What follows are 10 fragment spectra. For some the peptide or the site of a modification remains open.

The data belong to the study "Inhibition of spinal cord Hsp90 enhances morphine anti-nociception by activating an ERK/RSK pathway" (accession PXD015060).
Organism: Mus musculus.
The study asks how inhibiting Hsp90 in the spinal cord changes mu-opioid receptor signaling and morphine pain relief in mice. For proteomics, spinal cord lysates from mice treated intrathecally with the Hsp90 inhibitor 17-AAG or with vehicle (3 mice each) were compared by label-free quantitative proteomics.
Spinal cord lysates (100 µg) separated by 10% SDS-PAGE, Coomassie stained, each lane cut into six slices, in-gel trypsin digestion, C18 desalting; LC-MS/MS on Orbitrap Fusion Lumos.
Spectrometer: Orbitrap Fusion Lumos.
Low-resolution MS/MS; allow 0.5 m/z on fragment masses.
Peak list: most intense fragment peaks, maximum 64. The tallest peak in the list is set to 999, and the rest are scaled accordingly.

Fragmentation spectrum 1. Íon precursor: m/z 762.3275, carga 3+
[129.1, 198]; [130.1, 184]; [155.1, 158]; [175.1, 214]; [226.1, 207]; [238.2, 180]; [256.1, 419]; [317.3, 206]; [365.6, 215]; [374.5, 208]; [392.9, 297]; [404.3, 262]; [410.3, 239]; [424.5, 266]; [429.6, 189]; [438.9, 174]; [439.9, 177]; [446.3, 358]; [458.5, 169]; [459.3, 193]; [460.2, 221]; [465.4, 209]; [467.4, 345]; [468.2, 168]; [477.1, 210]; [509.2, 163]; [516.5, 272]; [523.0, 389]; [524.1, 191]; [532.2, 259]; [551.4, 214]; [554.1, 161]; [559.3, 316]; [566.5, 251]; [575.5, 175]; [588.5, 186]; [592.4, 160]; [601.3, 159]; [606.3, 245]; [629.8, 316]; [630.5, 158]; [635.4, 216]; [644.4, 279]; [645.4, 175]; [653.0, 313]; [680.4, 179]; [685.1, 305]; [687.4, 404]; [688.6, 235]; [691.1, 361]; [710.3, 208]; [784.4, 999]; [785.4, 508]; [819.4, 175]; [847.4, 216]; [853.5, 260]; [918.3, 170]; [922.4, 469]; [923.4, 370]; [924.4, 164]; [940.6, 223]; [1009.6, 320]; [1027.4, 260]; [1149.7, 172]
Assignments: 175.1 is y1, 446.3 is y4, 559.3 is y5, 630.5 is y6, 687.4 is y7, 784.4 is y8, 392.9 is y8^2+, 918.3 is y18^2+, 1027.4 is b20^2+, 853.5 is y9-H3PO4, 940.6 is y10-H3PO4, 256.1 is b3-H3PO4, 410.3 is b5-H3PO4, 710.3 is b8-H3PO4, 847.4 is b9-H3PO4, 424.5 is b9-H3PO4^2+, 575.5 is b12-H3PO4^2+, 819.4 is b16-H2O^2+, 653.0 is b20-H3PO4^3+, 688.6 is y7 isotope, 785.4 is y8 isotope
Best hit: DAS[Phospho]PGRGSHSQSSS[Phospho]PGALTLGR (moderate) or DAS[Phospho]PGRGSHSQSS[Phospho]SPGALTLGR (very low)
Localization is not certain.
From protein: Synapsin-1 (Syn1, O88935); Position in protein: 425-446; Precursor neutral mass: 2283.961 Da

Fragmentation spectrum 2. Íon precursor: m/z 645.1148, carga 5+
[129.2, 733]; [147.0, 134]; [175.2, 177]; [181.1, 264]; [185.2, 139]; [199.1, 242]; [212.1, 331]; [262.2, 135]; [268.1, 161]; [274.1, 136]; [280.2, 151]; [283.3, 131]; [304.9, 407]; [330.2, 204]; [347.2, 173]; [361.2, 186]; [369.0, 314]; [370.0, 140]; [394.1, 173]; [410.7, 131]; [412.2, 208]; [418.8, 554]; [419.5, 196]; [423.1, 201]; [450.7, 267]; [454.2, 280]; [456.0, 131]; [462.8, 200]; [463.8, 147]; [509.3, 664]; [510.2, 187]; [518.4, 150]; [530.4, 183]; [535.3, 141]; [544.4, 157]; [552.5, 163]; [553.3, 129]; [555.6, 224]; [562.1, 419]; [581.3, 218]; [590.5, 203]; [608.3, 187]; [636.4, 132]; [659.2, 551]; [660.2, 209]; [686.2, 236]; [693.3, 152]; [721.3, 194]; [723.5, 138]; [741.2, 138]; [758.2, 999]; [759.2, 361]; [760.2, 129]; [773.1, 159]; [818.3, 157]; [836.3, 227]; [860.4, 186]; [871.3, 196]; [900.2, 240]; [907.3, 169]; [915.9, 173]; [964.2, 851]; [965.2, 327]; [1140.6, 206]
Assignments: -
Best hit: no peptide assigned
Precursor neutral mass: 3220.538 Da

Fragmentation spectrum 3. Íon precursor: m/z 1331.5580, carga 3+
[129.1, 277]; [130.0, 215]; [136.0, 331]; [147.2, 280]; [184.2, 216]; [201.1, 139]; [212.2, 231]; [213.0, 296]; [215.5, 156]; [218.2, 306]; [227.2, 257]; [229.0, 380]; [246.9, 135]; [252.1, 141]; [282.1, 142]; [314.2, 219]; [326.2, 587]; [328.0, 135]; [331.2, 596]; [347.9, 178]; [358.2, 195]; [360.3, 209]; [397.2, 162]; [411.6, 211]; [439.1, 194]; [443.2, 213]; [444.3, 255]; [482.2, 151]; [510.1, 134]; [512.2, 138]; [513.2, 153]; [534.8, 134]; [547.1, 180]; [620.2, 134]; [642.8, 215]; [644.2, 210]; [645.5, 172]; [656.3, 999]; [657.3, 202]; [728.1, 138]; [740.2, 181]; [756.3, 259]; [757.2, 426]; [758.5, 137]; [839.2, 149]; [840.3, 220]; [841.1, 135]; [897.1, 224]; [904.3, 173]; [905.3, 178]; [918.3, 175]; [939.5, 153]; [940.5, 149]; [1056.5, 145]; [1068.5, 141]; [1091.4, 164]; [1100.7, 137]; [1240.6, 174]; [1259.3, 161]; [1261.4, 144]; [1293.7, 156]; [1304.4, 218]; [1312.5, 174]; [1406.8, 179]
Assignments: -
Best hit: no reliable match
Precursor neutral mass: 3991.652 Da

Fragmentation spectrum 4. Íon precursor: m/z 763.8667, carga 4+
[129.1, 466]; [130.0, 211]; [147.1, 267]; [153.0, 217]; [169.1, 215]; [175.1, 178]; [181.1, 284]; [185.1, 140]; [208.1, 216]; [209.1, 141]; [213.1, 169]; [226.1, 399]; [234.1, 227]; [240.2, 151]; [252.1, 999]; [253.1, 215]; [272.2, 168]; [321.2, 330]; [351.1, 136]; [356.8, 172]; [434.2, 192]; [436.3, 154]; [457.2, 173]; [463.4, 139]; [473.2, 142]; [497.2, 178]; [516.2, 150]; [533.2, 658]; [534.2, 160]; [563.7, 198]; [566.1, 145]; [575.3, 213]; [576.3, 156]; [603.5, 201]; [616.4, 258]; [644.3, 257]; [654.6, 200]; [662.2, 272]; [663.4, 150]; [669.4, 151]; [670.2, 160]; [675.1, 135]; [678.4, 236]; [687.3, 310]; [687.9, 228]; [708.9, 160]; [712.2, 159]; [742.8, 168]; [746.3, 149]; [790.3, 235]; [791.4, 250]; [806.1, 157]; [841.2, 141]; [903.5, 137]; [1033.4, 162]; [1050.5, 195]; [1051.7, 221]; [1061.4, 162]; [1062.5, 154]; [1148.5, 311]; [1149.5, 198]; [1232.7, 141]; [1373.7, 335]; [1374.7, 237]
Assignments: 147.1 is y1, 234.1 is y2, 321.2 is y3, 436.3 is y4, 533.2 is y5, 662.2 is y6, 790.3 is y7, 903.5 is y8, 1061.4 is y10, 1148.5 is y11, 1373.7 is y13, 687.3 is y13^2+, 712.2 is b12^2+, 129.1 is y1-H2O, 516.2 is y5-NH3, 644.3 is y6-H2O, 181.1 is b2-H3PO4, 252.1 is b3-H3PO4, 457.2 is b8-H3PO4^2+, 791.4 is b14-H3PO4^2+, 534.2 is y5 isotope, 1149.5 is y11 isotope, 1374.7 is y13 isotope
Best hit: T[Phospho]PALS[Phospho]PQRPLTTQQPQSGTLKEPDSSK (moderate) or T[Phospho]PALSPQRPLT[Phospho]TQQPQSGTLKEPDSSK (very low) or T[Phospho]PALSPQRPLTT[Phospho]QQPQSGTLKEPDSSK (very low)
Localization is not certain.
From protein: Synapsin-2 (Syn2, Q64332); Position in protein: 422-448; Precursor neutral mass: 3051.438 Da

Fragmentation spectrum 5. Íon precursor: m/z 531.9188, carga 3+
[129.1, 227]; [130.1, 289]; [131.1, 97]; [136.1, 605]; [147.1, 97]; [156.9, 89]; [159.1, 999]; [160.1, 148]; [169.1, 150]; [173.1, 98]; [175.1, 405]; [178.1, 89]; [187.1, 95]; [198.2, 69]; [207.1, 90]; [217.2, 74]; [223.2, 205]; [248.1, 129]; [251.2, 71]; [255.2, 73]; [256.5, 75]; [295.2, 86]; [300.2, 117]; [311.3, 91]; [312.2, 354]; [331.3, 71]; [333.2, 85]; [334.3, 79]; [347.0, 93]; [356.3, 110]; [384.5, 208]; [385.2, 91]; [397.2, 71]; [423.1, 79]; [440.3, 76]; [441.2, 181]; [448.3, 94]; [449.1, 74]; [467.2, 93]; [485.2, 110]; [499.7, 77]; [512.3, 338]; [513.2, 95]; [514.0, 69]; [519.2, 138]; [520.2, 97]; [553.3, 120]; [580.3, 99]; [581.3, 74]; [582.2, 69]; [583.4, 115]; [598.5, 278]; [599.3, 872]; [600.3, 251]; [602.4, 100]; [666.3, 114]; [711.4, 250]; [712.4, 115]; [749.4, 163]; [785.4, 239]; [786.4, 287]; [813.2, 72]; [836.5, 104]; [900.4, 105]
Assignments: 175.1 is y1, 312.2 is y2, 441.2 is y3, 512.3 is y4, 599.3 is y5, 785.4 is y6, 583.4 is b5, 295.2 is y2-NH3, 485.2 is b5-H3PO4, 711.4 is b7-H3PO4, 356.3 is b4-H3PO4 or b7-H3PO4^2+, 513.2 is y4 isotope, 600.3 is y5 isotope, 712.4 is b7-H3PO4 isotope
Best hit: TGS[Phospho]KELLWSAEHR (high) or T[Phospho]GSKELLWSAEHR (very low)
Localization is not certain.
Intensity explained: 33%; From protein: PEX5-related protein (Pex5l, Q8C437); Position in protein: 144-156; Precursor neutral mass: 1592.735 Da; Order not fixed by the main ion series: T1-E5

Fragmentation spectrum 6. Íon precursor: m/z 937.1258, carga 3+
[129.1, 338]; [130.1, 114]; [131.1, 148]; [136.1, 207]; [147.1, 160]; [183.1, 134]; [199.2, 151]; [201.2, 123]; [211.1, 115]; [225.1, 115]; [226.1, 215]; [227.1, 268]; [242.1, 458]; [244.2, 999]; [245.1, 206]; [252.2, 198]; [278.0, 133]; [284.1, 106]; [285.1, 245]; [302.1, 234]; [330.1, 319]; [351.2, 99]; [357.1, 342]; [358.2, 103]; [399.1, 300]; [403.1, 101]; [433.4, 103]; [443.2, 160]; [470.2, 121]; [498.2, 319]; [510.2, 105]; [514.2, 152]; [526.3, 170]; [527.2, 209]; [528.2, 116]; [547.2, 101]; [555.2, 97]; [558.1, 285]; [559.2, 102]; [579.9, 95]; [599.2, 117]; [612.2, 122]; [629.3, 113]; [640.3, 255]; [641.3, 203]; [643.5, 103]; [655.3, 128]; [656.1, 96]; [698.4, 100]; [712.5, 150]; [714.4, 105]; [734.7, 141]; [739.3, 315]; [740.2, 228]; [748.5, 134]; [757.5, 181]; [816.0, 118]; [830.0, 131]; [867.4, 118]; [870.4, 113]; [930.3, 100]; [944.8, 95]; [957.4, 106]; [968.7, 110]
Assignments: 147.1 is y1, 244.2 is y2, 357.1 is y3, 757.5 is y7, 242.1 is b2, 526.3 is b4, 640.3 is b5, 739.3 is b6, 867.4 is b7, 547.2 is b9^2+, 655.3 is b11^2+, 748.5 is b13^2+, 830.0 is b14^2+, 129.1 is y1-H2O, 226.1 is y2-H2O, 227.1 is y2-NH3, 225.1 is b2-NH3, 527.2 is y5 or y10-H3PO4^2+, 136.1 is Imm-Y, 358.2 is y3 isotope
Best hit: IQFHNVKPECLDAYNS[Phospho]LTEAVLPK (moderate) or IQFHNVKPECLDAY[Phospho]NSLTEAVLPK (very low)
Localization is not certain.
From protein: Protein NipSnap homolog 1 (Nipsnap1, O55125); Position in protein: 74-97; Precursor neutral mass: 2808.356 Da

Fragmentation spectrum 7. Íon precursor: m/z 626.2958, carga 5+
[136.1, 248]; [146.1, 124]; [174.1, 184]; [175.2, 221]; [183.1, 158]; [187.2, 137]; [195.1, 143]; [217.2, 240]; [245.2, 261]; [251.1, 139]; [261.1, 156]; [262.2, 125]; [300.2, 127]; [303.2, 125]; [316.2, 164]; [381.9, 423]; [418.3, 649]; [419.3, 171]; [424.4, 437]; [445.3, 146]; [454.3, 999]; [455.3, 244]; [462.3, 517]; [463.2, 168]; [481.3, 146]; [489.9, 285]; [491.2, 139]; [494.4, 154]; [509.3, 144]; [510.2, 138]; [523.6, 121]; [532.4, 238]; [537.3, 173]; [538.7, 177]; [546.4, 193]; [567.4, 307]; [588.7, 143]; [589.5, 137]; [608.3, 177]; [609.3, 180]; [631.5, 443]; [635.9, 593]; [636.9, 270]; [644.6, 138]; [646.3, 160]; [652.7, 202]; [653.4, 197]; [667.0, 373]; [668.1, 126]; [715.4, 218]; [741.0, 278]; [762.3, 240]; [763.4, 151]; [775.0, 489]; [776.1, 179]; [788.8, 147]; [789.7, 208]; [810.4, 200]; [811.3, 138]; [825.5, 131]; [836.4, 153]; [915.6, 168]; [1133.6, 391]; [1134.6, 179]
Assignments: -
Best hit: unknown
Precursor neutral mass: 3126.443 Da

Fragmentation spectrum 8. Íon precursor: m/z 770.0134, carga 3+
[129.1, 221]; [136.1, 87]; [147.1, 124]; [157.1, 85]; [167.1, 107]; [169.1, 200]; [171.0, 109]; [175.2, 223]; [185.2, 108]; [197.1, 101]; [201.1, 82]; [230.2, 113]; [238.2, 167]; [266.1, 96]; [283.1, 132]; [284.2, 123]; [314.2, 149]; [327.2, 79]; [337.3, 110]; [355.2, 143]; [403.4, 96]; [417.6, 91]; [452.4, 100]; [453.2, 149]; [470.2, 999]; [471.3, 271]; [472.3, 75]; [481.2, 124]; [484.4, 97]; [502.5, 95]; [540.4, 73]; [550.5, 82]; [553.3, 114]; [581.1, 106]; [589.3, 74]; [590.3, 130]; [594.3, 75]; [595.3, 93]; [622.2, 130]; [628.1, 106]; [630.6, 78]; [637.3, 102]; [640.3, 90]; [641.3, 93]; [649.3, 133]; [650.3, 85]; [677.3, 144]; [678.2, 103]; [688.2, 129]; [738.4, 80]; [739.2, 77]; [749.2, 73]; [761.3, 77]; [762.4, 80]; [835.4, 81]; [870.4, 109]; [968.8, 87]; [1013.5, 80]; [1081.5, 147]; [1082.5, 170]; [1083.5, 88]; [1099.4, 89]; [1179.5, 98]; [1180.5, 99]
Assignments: 175.2 is y1, 470.2 is y4, 484.4 is y8^2+, 1082.5 is y9, 1179.5 is y10, 590.3 is y10^2+, 688.2 is y12^2+, 197.1 is b2, 355.2 is b4, 637.3 is b7, 157.1 is y1-H2O, 553.3 is y5-H3PO4, 1081.5 is y10-H3PO4, 266.1 is b3-H2O, 835.4 is b9-H3PO4, 622.2 is b13-H3PO4^2+, 169.1 is a2, 327.2 is a4, 640.3 is y6-H3PO4 or y11^2+, 738.4 is y6 or a8, 471.3 is y4 isotope, 1083.5 is y9 isotope
Best hit: VPSAPGQES[Phospho]PVPDTKST[Phospho]PPTR (moderate) or VPSAPGQES[Phospho]PVPDTKS[Phospho]TPPTR (very low)
Localization is not certain.
From protein: Microtubule-associated protein 1A (Map1a, Q9QYR6); Position in protein: 1781-1801; Precursor neutral mass: 2307.018 Da

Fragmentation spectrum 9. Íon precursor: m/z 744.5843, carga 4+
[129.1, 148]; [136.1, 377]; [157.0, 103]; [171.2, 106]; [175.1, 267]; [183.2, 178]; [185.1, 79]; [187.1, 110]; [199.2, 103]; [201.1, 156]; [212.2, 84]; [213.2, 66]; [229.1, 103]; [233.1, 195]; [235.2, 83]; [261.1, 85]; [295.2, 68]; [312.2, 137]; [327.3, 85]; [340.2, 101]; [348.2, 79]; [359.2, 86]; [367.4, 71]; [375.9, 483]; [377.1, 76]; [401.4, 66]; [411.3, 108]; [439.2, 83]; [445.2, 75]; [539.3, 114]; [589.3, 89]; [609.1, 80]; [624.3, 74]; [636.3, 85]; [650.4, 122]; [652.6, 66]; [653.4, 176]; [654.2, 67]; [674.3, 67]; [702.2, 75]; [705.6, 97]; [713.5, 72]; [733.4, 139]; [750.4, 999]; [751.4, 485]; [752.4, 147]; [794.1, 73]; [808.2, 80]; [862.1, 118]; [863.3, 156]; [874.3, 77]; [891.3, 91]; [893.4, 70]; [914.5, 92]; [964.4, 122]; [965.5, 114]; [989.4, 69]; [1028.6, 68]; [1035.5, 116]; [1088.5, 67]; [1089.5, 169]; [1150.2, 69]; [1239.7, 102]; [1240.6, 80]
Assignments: 175.1 is y1, 312.2 is y2, 411.3 is y3, 539.3 is y4, 653.4 is y5, 327.3 is y5^2+, 750.4 is y6, 375.9 is y6^2+, 964.4 is y8, 1035.5 is y9, 1239.7 is y11, 229.1 is b2, 295.2 is y2-NH3, 636.3 is y5-NH3, 733.4 is y6-NH3, 674.3 is b6-NH3, 624.3 is b11-H3PO4^2+, 201.1 is a2, 157.0 is y1-H2O or y2^2+, 136.1 is Imm-Y, 654.2 is y5 isotope, 1240.6 is y11 isotope
Best hit: LDPYDSS[Phospho]EDDKEYVGFATLPNQVHR (low) or LDPYDS[Phospho]SEDDKEYVGFATLPNQVHR (very low) or LDPY[Phospho]DSSEDDKEYVGFATLPNQVHR (very low)
Localization is not certain.
From protein: Septin-4 (Septin4, P28661); Position in protein: 112-136; Precursor neutral mass: 2974.308 Da

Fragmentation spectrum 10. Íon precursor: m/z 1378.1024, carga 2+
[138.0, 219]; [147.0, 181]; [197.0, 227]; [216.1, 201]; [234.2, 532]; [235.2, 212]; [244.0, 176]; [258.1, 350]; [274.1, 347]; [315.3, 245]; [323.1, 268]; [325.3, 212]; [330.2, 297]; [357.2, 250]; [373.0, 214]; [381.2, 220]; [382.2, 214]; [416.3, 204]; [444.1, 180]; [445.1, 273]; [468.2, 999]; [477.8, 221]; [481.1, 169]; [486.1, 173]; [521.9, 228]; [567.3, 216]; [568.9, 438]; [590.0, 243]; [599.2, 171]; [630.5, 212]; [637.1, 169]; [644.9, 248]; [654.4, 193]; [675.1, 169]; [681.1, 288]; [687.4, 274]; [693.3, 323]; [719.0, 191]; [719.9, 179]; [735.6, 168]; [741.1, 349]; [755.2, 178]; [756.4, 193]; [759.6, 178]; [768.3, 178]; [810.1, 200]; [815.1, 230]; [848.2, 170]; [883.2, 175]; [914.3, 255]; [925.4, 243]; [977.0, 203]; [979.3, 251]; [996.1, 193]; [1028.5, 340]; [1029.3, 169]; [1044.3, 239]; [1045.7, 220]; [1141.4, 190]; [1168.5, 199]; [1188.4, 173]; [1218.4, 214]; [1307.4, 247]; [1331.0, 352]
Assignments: 147.0 is y1, 234.2 is y2, 381.2 is y3, 468.2 is y4, 567.3 is y5, 654.4 is y6, 925.4 is y9, 1028.5 is y10, 444.1 is b4
Best hit: ADQELM[Oxidation]TYS[Phospho]HDNIICGITSVSFSK (moderate) or ADQELM[Oxidation]T[Phospho]YSHDNIICGITSVSFSK (very low)
Localization is not certain.
From protein: Guanine nucleotide-binding protein G(I)/G(S)/G(T) subunit beta-1 (Gnb1, P62874); Position in protein: 257-280; Precursor neutral mass: 2754.190 Da